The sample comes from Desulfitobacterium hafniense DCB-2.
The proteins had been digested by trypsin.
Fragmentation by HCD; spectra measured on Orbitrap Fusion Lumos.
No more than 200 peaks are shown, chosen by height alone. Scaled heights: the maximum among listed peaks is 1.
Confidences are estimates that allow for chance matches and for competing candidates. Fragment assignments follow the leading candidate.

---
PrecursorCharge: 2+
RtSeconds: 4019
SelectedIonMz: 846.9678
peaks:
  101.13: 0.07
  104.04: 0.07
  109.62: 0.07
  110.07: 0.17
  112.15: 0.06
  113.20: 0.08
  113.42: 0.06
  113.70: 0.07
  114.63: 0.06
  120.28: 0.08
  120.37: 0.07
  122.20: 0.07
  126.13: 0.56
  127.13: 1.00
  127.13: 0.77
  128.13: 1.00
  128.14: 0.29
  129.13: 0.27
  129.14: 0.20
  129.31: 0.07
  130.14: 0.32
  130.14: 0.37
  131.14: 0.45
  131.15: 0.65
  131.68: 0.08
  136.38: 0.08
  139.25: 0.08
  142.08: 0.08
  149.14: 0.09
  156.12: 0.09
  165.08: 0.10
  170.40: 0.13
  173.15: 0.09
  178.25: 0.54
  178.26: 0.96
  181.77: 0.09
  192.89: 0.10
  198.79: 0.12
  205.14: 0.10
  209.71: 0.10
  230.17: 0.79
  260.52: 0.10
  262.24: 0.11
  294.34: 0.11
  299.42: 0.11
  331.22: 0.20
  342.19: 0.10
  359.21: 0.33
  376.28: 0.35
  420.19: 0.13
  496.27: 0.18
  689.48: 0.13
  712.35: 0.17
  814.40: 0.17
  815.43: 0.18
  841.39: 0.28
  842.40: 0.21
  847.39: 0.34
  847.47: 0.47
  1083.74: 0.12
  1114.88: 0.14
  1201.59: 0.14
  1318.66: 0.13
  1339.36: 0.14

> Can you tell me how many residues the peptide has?
Residue count: 10.

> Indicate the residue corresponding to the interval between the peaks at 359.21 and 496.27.
Measured gap 137.06 versus residue mass 137.06: a match to histidine (H).

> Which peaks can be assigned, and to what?
376.28 is y1+ +K(tmt), 689.48 is y4+ +TLV, 359.21 is b1+ +(tmt)-E, 496.27 is b2+ +H, 712.35 is b4+ +SE, 841.39 is b5+ +E, 331.22 is a1+, 110.07 is imm H, 230.17 is intact tag, 126.13 is tag reporter, 127.13 is tag reporter, 127.13 is tag reporter, 128.13 is tag reporter, 128.14 is tag reporter, 129.13 is tag reporter, 129.14 is tag reporter, 130.14 is tag reporter, 130.14 is tag reporter, 131.14 is tag reporter, 131.15 is tag reporter, 842.40 is b5+ isotope

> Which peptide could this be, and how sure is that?
(tmt)-EHSEEYTLVK(tmt) (99%)